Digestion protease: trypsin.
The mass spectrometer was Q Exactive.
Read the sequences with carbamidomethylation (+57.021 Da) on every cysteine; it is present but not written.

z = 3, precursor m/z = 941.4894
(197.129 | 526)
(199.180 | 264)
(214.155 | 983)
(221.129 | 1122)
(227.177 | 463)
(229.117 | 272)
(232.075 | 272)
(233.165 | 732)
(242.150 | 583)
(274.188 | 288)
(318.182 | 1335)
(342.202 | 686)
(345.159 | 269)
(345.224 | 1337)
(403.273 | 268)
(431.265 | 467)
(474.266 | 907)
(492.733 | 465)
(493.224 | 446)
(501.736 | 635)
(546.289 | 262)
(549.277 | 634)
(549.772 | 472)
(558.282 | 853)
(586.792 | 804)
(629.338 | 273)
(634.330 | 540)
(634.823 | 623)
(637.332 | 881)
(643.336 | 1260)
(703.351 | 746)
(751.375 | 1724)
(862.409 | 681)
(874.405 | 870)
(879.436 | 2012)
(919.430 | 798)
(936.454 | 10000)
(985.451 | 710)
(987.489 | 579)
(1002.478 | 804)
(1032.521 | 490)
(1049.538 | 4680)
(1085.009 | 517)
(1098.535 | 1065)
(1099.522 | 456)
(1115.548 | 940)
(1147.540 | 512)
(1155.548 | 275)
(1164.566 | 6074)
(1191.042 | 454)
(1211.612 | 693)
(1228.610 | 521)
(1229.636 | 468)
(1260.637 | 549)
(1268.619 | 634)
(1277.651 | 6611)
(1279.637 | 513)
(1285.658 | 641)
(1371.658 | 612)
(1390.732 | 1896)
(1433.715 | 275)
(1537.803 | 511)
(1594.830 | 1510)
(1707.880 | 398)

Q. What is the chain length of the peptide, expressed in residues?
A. 25 residues.

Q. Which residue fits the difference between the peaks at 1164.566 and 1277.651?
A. gap=113.085; residue=leucine or isoleucine (L/I); residue mass=113.084

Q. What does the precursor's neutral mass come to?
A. A neutral mass of 2821.446 Da follows from (m/z − 1.00728) × 3.

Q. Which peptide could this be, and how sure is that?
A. QLGNKTECALLGFILDLGQNYEAVR, probability 99%

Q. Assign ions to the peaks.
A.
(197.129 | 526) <none>
(199.180 | 264) <internal LL-CO>
(214.155 | 983) <a(2)>
(221.129 | 1122) <none>
(227.177 | 463) <internal LL>
(229.117 | 272) <internal LD>
(232.075 | 272) <internal CA>
(233.165 | 732) <none>
(242.150 | 583) <b(2)>
(274.188 | 288) <y(2)>
(318.182 | 1335) <internal LGF>
(342.202 | 686) <internal ILD>
(345.159 | 269) <internal CAL>
(345.224 | 1337) <y(3)>
(403.273 | 268) <none>
(431.265 | 467) <internal LLGF>
(474.266 | 907) <y(4)>
(492.733 | 465) <b(9)-H2O++>
(493.224 | 446) <b(9)-NH3++>
(501.736 | 635) <b(9)++>
(546.289 | 262) <none>
(549.277 | 634) <b(10)-H2O++>
(549.772 | 472) <b(10)-NH3++>
(558.282 | 853) <b(10)++>
(586.792 | 804) <none>
(629.338 | 273) <none>
(634.330 | 540) <b(12)-H2O++>
(634.823 | 623) <b(12)-NH3++>
(637.332 | 881) <y(5)>
(643.336 | 1260) <b(12)++>
(703.351 | 746) <none>
(751.375 | 1724) <y(6)>
(862.409 | 681) <y(7)-NH3>
(874.405 | 870) <none>
(879.436 | 2012) <y(7)>
(919.430 | 798) <y(8)-NH3>
(936.454 | 10000) <y(8)>
(985.451 | 710) <b(9)-NH3>
(987.489 | 579) <none>
(1002.478 | 804) <b(9)>
(1032.521 | 490) <y(9)-NH3>
(1049.538 | 4680) <y(9)>
(1085.009 | 517) <none>
(1098.535 | 1065) <b(10)-NH3>
(1099.522 | 456) <none>
(1115.548 | 940) <b(10)>
(1147.540 | 512) <y(10)-NH3>
(1155.548 | 275) <none>
(1164.566 | 6074) <y(10)>
(1191.042 | 454) <none>
(1211.612 | 693) <b(11)-NH3>
(1228.610 | 521) <none>
(1229.636 | 468) <none>
(1260.637 | 549) <none>
(1268.619 | 634) <b(12)-NH3>
(1277.651 | 6611) <y(11)>
(1279.637 | 513) <none>
(1285.658 | 641) <b(12)>
(1371.658 | 612) <none>
(1390.732 | 1896) <y(12)>
(1433.715 | 275) <none>
(1537.803 | 511) <y(13)>
(1594.830 | 1510) <y(14)>
(1707.880 | 398) <none>

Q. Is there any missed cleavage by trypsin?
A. Yes; the enzyme missed 1, after K5.

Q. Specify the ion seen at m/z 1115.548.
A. At m/z 1115.548 the ion is b(10), which denotes the first 10 residues (QLGNKTECAL), charge 1+.

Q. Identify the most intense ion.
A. The m/z 936.454 peak is y(8), meaning the last 8 residues (GQNYEAVR), charge 1+.

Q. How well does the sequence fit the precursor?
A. The calculated m/z equals 941.4884; accordingly, the error equals +1.1 ppm.